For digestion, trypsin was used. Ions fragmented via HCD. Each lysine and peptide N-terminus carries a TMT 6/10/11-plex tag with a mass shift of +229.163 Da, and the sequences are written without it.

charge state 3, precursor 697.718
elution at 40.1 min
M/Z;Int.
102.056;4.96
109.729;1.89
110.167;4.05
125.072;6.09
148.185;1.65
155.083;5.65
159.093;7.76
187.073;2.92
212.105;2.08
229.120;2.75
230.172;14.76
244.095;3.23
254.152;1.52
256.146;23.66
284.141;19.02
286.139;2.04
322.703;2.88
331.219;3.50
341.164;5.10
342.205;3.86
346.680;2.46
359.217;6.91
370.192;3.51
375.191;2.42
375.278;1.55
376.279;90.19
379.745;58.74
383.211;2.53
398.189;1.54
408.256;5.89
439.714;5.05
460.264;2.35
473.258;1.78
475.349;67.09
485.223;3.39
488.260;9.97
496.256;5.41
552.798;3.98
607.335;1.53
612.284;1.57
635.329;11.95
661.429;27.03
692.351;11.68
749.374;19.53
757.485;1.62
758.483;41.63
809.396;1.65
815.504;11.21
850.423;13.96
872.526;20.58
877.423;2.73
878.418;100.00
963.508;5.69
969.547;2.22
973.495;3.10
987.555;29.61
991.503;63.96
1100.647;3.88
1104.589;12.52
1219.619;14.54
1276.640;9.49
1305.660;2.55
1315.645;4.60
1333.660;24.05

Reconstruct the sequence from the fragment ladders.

The precursor has m/z 697.718 and charge 3+, which gives a neutral mass of 2090.132 Da.

y ions: C-terminus first, starting mass water plus a proton (19.018):
y1 376.279: +357.261 = K(+229.16)
y2 475.349: +99.070 = V
y3 661.429: +186.080 = W
y4 758.483: +97.054 = P
y5 815.504: +57.021 = G
y6 872.526: +57.022 = G
y7 987.555: +115.029 = D
y8 1100.647: +113.092 = L/I
From the last y ion to the intact peptide (MH+): 990.49 = a stretch that the mass alone does not identify

The b ladder begins at 1.007 (a proton) and is read from the N-terminus:
b1 359.217: +358.210 = E with the terminal +229.16
b2 488.260: +129.043 = E
b3 635.329: +147.069 = F
b4 692.351: +57.022 = G
b5 749.374: +57.023 = G
b6 878.418: +129.044 = E
b7 991.503: +113.085 = L/I
b8 1104.589: +113.086 = L/I
b9 1219.619: +115.030 = D
b10 1276.640: +57.021 = G
b11 1333.660: +57.020 = G

Answer: the peptide is EEFGGELIDGGPWVK, with calculated mass 2090.109 Da. Note that the steps do not separate L from I.

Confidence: 99%
Marked peaks: 878.418 b6, 376.279 y1, 475.349 y2, 991.503 b7, 379.745 y4^2, 758.483 y4, 987.555 y7, 661.429 y3, 1333.660 b11, 256.146 internal-PW-CO, 872.526 y6, 749.374 b5, 284.141 internal-PW, 230.172 whole tag, 1219.619 b9, 850.423 a6, 1104.589 b8, 635.329 b3, 692.351 b4, 815.504 y5, 488.260 b2, 1276.640 b10, 159.093 imm. W, 359.217 b1, 408.256 y5^2, 963.508 a7, 155.083 internal-GP, 341.164 internal-GPW, 102.056 imm. E, 1315.645 b11-H2O, 1100.647 y8, 342.205 internal-LID, 331.219 y3^2, 244.095 internal-GGE, 973.495 b7-H2O, 187.073 internal-GE, 322.703 y3-NH3^2, 229.120 internal-ID, 1305.660 a11, 383.211 internal-PWV, 460.264 a2, 969.547 y7-H2O, 212.105 internal-GGP, 398.189 internal-GGPW, 607.335 a3